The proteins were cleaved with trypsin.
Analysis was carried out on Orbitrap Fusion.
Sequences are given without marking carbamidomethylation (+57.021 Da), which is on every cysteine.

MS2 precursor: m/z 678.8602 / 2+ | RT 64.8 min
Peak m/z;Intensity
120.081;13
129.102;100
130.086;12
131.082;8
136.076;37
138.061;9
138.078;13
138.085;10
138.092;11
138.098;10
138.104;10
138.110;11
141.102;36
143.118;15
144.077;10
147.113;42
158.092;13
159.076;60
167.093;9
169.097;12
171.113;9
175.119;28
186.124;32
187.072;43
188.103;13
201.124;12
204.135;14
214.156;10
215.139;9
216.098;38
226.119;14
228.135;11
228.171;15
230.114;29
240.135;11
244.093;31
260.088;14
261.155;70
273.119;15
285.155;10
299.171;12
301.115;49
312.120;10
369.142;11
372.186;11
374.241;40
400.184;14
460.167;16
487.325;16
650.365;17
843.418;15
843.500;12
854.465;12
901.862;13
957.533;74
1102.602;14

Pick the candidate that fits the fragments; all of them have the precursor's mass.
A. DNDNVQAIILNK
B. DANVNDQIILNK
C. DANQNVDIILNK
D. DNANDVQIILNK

(B)
Matching the b and y ions to the spectrum gives 4 for A, 9 for B, 6 for C and 5 for D.

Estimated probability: 99%
Peak assignments: y1-H2O 129.102; y1-NH3 130.086; y1 147.113; a2 159.076; b2 187.072; y2 261.155; a3 273.119; int(ANV) 285.155; b3 301.115; a4 372.186; y3 374.241; b4 400.184; y4 487.325; y7 843.500; y8 957.533